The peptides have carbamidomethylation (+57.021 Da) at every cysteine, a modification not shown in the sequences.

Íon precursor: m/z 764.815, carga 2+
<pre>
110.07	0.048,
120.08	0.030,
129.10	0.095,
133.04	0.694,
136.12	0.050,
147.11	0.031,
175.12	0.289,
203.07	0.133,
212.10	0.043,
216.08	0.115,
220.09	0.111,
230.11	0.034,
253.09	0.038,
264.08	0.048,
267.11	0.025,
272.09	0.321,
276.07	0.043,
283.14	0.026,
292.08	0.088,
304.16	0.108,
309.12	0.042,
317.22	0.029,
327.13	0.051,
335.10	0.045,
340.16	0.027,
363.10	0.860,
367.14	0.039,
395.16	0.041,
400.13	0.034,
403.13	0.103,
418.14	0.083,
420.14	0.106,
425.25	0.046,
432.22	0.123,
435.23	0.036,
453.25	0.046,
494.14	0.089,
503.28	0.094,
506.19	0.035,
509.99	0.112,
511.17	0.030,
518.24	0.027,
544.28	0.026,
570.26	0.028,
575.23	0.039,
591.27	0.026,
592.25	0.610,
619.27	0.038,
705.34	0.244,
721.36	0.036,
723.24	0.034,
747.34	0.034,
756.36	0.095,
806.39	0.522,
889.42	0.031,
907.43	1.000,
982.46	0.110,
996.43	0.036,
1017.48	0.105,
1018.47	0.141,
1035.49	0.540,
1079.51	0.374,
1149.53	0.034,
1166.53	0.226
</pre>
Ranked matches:
1) SDCMQTTICQER (prob. 99%)
Modified residues: only the fixed ones; Formula: C57H97N19O24S3; Calculated mass: 1527.6116 Da; Cleavages seen: 10 of 11; From protein: tRNA-dihydrouridine(20a/20b) synthase [NAD(P)+]-like (DUS4L, O95620); Residues: 3-14; Residues the ladder does not order: S1-D2
Peak assignments: 907.43 y7; 363.10 b3; 133.04 imm C(cam); 592.25 y4; 1035.49 y8; 806.39 y6; 175.12 y1; 705.34 y5; 1166.53 y9; 1018.47 y8-NH3; 203.07 b2; 432.22 y3; 304.16 y2; 420.14 int. CMQ; 1017.48 y8-H2O; 494.14 b4; 292.08 int. CM; 418.14 int. CQE; 264.08 int. CM-CO; 335.10 a3; 212.10 int. QT-H2O; 276.07 int. DC; 575.23 y4-NH3; 230.11 int. QT; 400.13 int. CQE-H2O; 723.24 b6; 889.42 y7-H2O; 518.24 y8²⁺

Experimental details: Organism(s): Homo sapiens. Sample conditions: strain: HEK293T; material: cells; method: Q Exactive, data-dependent MS/MS. Enzymatic digestion was performed using trypsin. These are HCD spectra.